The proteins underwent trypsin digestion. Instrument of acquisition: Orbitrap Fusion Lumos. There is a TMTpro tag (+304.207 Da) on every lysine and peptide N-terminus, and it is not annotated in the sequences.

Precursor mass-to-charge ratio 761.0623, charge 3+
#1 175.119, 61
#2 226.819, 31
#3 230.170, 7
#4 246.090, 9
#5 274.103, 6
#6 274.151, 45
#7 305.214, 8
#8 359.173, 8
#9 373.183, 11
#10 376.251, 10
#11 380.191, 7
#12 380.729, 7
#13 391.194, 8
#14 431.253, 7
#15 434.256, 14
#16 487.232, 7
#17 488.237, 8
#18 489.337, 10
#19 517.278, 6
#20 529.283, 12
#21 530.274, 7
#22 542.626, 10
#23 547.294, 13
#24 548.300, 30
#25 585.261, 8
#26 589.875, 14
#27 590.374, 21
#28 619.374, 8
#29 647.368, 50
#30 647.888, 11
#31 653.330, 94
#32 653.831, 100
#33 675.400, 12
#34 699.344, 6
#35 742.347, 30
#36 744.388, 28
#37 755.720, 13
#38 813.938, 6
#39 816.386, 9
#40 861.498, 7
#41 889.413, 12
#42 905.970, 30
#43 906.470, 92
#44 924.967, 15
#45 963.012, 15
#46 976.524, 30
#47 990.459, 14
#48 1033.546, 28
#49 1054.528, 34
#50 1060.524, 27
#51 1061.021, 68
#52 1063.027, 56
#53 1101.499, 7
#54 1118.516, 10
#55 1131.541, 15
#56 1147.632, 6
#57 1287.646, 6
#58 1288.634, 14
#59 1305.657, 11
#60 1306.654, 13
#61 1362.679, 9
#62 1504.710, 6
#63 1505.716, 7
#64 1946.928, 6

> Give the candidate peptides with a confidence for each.
  ENVLTDGIQTFPDRTDR	99%

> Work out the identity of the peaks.
m/z 653.831: y(11)²⁺+i
m/z 653.330: y(11)²⁺
m/z 175.119: y(1)
m/z 647.368: b(3)
m/z 274.151: y(4)²⁺
m/z 548.300: b(2)
m/z 742.347: y(6)-NH3
m/z 976.524: b(6)
m/z 1033.546: b(7)
m/z 990.459: y(8)-NH3
m/z 434.256: b(1)
m/z 1288.634: y(11)-NH3
m/z 1306.654: y(11)+i
m/z 547.294: y(4)
m/z 529.283: y(4)-H2O
m/z 889.413: y(7)-NH3
m/z 1305.657: y(11)
m/z 373.183: y(3)-H2O
m/z 1118.516: y(9)-NH3
m/z 585.261: internal-PDRTD
m/z 619.374: a(3)
m/z 305.214: intact tag
m/z 391.194: y(3)
m/z 861.498: b(5)
m/z 1505.716: y(13)-NH3+i
m/z 380.191: y(6)²⁺
m/z 274.103: internal-TDG
m/z 1287.646: y(11)-H2O
m/z 1504.710: y(13)-NH3

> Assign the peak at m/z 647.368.
Peak at m/z 647.368, assigned b(3): the first 3 residues (ENV), charge 1+.

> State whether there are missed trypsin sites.
Missed cleavage count: 1; located after R14.